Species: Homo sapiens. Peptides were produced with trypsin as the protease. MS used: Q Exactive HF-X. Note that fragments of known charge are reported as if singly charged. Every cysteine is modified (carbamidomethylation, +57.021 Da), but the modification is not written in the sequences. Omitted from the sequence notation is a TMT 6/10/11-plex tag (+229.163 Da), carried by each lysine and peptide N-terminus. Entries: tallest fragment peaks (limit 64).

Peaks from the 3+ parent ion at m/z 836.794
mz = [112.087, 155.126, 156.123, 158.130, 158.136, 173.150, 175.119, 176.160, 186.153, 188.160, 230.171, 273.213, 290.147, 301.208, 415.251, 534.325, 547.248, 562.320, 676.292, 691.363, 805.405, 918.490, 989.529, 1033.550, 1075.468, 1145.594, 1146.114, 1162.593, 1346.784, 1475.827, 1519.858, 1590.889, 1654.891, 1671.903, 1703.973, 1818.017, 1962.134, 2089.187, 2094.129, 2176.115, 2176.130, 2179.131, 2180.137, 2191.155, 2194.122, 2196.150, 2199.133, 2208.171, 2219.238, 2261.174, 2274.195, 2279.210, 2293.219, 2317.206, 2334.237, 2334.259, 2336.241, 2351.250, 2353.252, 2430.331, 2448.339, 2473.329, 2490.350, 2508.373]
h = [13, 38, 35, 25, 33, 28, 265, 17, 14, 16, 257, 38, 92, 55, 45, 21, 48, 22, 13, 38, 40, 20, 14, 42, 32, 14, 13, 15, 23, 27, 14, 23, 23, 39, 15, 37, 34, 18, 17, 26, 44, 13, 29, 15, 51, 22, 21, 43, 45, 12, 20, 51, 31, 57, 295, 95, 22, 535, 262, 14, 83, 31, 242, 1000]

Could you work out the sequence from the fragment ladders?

The precursor at m/z 836.794 with charge 3+ has a neutral mass of 2507.360 Da.

The y-ion series, read from the C-terminus, with a start of 19.018 (water plus a proton):
y1 175.119: +156.101 = R
y2 290.147: +115.028 = D
y4 547.248: +257.101 = a gap consistent with A + W, or C(+57.02) + P, or E + Q
y5 676.292: +129.044 = E
y6 1033.550: +357.258 = K(+229.16)
y7 1162.593: +129.043 = E
y8 1519.858: +357.265 = K(+229.16)
y9 1590.889: +71.031 = A
y10 1703.973: +113.084 = L/I
y11 1818.017: +114.044 = N
y13 2094.129: +276.112 = a gap consistent with E + F
y14 2208.171: +114.042 = N
From the last y ion to the intact peptide (MH+): 300.20 = A with the terminal +229.16

b series read N-terminus first; origin at a proton (1.007):
b1 301.208: +300.201 = A with the terminal +229.16
b2 415.251: +114.043 = N
b3 562.320: +147.069 = F
b4 691.363: +129.043 = E
b5 805.405: +114.042 = N
b6 918.490: +113.085 = L/I
b7 989.529: +71.039 = A
b8 1346.784: +357.255 = K(+229.16)
b9 1475.827: +129.043 = E
b11 1962.134: +486.307 = a gap consistent with E + K(+229.16)
b13 2219.238: +257.104 = a gap consistent with A + W, or E + Q
b14 2334.259: +115.021 = D
Difference between MH+ less water and the last b ion: 156.10 = R

Putting the steps together: ANFENLAKEKE<257.104>DR. This is not a full sequence. Each L may be isoleucine.

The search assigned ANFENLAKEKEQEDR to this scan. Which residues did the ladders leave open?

257.104 Da is QE, whose residues add up to 257.101.
Its calculated mass is 2507.359 Da, and the precursor gives 2507.360.

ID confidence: confident
Fragment matches: 175.119 is y1, 290.147 is y2, 547.248 is y4, 676.292 is y5, 1033.550 is y6, 1162.593 is y7, 1519.858 is y8, 1590.889 is y9, 1703.973 is y10, 1818.017 is y11, 2094.129 is y13, 2208.171 is y14, 301.208 is b1, 415.251 is b2, 562.320 is b3, 691.363 is b4, 805.405 is b5, 918.490 is b6, 989.529 is b7, 1346.784 is b8, 1475.827 is b9, 1962.134 is b11, 2219.238 is b13, 2334.259 is b14, 2191.155 is y14-17, 273.213 is a1, 534.325 is a3, 2508.373 is parent, 112.087 is R-17 immonium, 230.171 is tag ion